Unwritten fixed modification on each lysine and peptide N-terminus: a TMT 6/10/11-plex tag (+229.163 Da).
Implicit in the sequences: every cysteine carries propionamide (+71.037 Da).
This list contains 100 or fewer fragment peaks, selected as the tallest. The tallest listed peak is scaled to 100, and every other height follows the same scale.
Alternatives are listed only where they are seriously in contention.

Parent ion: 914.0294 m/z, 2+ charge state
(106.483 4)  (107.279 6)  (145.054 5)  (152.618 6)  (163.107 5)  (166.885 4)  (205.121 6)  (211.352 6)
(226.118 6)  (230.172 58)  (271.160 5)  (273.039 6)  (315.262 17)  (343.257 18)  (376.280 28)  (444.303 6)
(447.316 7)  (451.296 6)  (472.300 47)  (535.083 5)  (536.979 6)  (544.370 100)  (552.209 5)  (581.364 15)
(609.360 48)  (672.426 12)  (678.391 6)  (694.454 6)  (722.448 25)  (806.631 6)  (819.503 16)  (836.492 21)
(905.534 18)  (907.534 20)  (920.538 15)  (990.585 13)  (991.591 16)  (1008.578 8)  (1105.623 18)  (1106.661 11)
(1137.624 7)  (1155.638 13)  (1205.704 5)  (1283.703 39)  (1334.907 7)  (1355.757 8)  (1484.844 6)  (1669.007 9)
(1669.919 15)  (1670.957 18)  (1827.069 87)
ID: IEHLNATFQPAK
ID confidence: 99%
Calculated monoisotopic mass: 1826.0456 Da; Precursor mass error: -0.7 ppm; Bonds covered: 11 of 11; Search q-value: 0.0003; Protein match: ArfGAP with dual PH domains 1 (Adap1, E9PY16); Residues: 177-188; Order taken from the database: none
Marked peaks: y1 = 376.280; y2 = 447.316; y3 = 544.370; y4 = 672.426; y5 = 819.503; y6 = 920.538; y7 = 991.591; y8 = 1105.623; y10 = 1355.757; y10^2+ = 678.391; b1 = 343.257; b2 = 472.300; b3 = 609.360; b4 = 722.448; b5 = 836.492; b6 = 907.534; b7 = 1008.578; b8 = 1155.638; b9 = 1283.703; b8-H2O = 1137.624; a1 = 315.262; a2 = 444.303; a3 = 581.364; a4 = 694.454; precursor-NH3^2+ = 905.534; precursor = 1827.069; whole tag = 230.172

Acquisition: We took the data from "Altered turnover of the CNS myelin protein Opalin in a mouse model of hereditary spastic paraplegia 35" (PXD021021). Sample from Mus musculus. Digestion was done with trypsin. Instrument used: LTQ Orbitrap Velos. Charge deconvolution was applied to those fragments whose charge was readable.